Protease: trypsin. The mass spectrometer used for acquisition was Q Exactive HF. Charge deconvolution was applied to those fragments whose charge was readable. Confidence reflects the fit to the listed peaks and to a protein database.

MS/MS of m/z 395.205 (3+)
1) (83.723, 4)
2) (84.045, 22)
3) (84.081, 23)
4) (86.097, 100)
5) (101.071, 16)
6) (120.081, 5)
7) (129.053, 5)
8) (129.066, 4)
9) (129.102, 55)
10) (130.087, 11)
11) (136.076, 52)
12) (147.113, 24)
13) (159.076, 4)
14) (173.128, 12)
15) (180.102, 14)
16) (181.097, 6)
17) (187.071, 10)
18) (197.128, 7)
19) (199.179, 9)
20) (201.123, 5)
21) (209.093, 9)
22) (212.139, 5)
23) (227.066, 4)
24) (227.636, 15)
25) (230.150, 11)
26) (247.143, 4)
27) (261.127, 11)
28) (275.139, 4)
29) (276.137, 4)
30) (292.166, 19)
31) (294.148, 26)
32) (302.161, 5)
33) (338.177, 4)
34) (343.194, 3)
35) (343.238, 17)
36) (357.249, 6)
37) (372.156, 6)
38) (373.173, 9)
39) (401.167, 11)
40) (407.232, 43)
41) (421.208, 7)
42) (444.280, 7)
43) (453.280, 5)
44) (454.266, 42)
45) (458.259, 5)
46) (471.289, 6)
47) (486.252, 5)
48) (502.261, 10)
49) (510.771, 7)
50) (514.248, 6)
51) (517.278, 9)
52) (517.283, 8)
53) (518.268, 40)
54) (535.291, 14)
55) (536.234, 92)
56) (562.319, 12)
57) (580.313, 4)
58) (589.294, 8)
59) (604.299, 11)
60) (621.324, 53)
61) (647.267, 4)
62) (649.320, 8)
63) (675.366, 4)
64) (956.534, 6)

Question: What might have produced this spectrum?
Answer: YKEDIQLM(+15.99)K
Match probability: 99%

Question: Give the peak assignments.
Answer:
147.113	y1
294.148	y2
407.232	y3
535.291	y4
510.771	y8^2
292.166	b2
421.208	b3
536.234	b4
649.320	b5
129.102	y1-H2O
130.087	y1-NH3
230.150	y2-CH4SO
276.137	y2-H2O
471.289	y4-CH4SO
517.278	y4-H2O
518.268	y4-NH3
956.534	y8-CH4SO
502.261	y8-NH3^2
275.139	b2-NH3
621.324	a5
261.127	internal LM(+15.99)
373.173	internal KED
486.252	internal KEDI
84.045	immonium E-H2O
84.081	immonium K-NH3
86.097	immonium L/I
101.071	immonium Q
136.076	immonium Y

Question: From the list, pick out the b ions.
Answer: b2, b3, b4 and b5.

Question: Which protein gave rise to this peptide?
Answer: Beta-D-glucopyranosyl abscisate beta-glucosidase (BGLU18, Q9SE50), residues 99 to 107 (not unique: other genes encoding it, 14).

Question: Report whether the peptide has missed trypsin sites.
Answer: 1; cleavage was missed after K2.